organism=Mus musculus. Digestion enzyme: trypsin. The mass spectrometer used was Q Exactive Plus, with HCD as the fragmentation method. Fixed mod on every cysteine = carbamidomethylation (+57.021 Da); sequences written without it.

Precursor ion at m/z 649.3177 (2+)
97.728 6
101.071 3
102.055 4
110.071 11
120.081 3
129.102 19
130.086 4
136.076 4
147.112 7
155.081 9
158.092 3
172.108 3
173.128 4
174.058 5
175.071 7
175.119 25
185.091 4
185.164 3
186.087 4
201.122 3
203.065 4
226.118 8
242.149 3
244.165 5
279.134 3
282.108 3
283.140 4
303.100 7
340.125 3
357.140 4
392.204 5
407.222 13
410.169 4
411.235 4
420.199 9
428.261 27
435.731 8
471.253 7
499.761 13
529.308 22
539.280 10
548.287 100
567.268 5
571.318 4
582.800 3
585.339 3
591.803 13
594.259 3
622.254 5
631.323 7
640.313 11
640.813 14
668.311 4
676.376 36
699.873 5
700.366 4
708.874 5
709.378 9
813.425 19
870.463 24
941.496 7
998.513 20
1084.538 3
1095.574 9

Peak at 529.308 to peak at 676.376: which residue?
With a residue mass of 147.068, phenylalanine (F) matches the gap of 147.068.

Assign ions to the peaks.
[(175.119, "y1 +R"), (428.261, "y4 +PGV"), (529.308, "y5 +T"), (676.376, "y6 +F"), (407.222, "y7++ +H"), (870.463, "y8 +G"), (435.731, "y8++"), (941.496, "y9 +A"), (471.253, "y9++"), (998.513, "y10 +G"), (499.761, "y10++"), (1095.574, "y11 +P"), (548.287, "y11++"), (591.803, "y12++ +S"), (203.065, "b2 +DS"), (357.140, "b4 +PG"), (622.254, "b7 +AGH"), (158.092, "y1-NH3"), (411.235, "y4-NH3"), (539.280, "y11-H2O++"), (582.800, "y12-H2O++"), (282.108, "b3-H2O"), (410.169, "b5-H2O"), (175.071, "a2"), (594.259, "a7"), (640.313, "precursor-H2O++"), (155.081, "internal-PG"), (185.091, "internal-SP"), (186.087, "internal-GAG"), (226.118, "internal-PGA"), (283.140, "internal-PGAG"), (420.199, "internal-PGAGH"), (567.268, "internal-PGAGHF"), (110.071, "immonium H"), (120.081, "immonium F"), (640.813, "precursor-H2O++ M+1")]

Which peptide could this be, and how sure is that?
#1 DSPGAGHFTPGVR	99%

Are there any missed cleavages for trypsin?
None present.

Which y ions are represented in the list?
y1, y4, y5, y6, y7, y8, y9, y10, y11 and y12.

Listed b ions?
b2, b4 and b7.